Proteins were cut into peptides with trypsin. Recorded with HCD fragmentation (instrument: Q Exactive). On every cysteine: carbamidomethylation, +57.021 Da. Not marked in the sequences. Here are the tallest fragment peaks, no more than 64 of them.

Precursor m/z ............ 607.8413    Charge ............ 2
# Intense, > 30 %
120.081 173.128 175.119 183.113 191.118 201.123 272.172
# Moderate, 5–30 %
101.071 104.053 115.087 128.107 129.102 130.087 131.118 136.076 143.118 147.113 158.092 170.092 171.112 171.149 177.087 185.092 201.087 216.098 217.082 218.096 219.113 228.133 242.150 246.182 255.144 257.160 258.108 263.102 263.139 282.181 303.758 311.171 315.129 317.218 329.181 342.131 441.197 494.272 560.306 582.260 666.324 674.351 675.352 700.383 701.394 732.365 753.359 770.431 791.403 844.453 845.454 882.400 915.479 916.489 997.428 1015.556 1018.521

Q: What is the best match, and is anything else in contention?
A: VTVAGLNGGEAVK
Confidence in the match: 99%

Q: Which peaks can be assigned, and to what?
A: {"147.113": "y1", "246.182": "y2", "317.218": "y3", "560.306": "y6", "674.351": "y7", "844.453": "y9", "915.479": "y10", "201.123": "b2", "129.102": "y1-18", "130.087": "y1-17", "183.113": "b2-18", "282.181": "b3-18", "173.128": "a2", "228.133": "internal VAG", "242.150": "internal AGL", "258.108": "internal GEA", "315.129": "internal GGEA", "329.181": "internal TVAG"}

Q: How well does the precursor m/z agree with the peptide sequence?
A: The m/z should be 607.8406 in theory, so the error is +1.1 ppm.

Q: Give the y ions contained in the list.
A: y1, y2, y3, y6, y7, y9 and y10.

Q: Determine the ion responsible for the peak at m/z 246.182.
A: Ion: y2. m/z: 246.182. Corresponds to the last 2 residues (VK), charge 1+.